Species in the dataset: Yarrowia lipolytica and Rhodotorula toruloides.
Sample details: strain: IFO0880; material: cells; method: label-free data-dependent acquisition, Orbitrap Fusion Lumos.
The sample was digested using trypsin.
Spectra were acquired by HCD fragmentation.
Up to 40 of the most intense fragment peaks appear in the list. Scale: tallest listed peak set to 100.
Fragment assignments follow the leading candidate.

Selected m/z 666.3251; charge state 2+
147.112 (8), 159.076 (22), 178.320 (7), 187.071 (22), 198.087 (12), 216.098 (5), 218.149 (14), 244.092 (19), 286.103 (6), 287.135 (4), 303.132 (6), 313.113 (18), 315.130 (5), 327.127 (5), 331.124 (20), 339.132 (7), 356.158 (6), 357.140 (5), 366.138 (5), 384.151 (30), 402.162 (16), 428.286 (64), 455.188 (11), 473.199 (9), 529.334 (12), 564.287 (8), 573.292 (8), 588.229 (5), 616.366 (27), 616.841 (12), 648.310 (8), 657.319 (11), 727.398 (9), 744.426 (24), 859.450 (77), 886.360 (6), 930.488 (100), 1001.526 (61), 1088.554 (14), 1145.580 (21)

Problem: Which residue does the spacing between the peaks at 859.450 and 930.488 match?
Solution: The spacing of 71.038 matches alanine (A), whose residue mass is 71.037.

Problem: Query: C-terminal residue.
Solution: Lysine, i.e. K.

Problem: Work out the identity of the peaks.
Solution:
y1: 147.112
y2: 218.149
y4: 428.286
y5: 529.334
y6: 616.366
y7: 744.426
y8: 859.450
y9: 930.488
y10: 1001.526
y11: 1088.554
y12: 1145.580
y12++: 573.292
b2: 187.071
b3: 244.092
b4: 331.124
b5: 402.162
b6: 473.199
b7: 588.229
y7-NH3: 727.398
y12-H2O++: 564.287
b4-H2O: 313.113
b5-H2O: 384.151
b6-H2O: 455.188
b10-H2O: 886.360
a2: 159.076
a3: 216.098
a4: 303.132
prec-H2O++: 657.319
int(AGSA): 287.135
int(ADQ): 315.130

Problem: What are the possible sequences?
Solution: DAGSAADQSTPLAK, secure, 99%